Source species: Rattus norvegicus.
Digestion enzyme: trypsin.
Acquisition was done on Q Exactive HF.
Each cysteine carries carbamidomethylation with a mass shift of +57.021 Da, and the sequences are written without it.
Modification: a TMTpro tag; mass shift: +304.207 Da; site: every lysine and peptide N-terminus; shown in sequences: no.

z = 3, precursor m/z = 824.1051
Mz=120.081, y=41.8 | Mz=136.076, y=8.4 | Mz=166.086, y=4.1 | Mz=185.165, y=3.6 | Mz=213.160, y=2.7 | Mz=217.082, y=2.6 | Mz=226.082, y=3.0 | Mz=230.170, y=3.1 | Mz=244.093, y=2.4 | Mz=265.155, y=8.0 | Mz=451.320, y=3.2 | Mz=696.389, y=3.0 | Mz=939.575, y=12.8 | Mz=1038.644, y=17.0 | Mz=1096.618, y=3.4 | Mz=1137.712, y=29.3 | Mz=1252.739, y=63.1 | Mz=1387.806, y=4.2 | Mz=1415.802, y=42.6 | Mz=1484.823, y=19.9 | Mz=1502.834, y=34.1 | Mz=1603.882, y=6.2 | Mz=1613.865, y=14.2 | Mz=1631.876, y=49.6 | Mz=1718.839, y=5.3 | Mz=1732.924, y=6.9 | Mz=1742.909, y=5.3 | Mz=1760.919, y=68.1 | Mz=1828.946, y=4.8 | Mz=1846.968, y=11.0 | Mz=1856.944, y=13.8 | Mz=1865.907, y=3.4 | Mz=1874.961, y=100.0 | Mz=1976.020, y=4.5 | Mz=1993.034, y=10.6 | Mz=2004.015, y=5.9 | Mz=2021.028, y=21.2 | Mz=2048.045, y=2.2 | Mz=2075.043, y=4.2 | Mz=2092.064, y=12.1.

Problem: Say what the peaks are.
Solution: 166.086: y1, 265.155: y2, 939.575: b3, 1038.644: b4, 1137.712: b5, 1252.739: b6, 1415.802: b7, 1502.834: b8, 1631.876: b9, 1760.919: b10, 1874.961: b11, 1484.823: b8-H2O, 1613.865: b9-H2O, 1742.909: b10-H2O, 1856.944: b11-H2O, 2004.015: b12-H2O, 2075.043: b13-H2O, 1387.806: a7, 1603.882: a9, 1732.924: a10, 1846.968: a11, 185.165: int(IV-CO), 213.160: int(IV), 217.082: int(SE), 226.082: int(EN-H2O), 244.093: int(EN), 120.081: imm F, 136.076: imm Y

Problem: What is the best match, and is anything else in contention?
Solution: SKDVVDYSEENFAIVF
Confidence: confident, 99%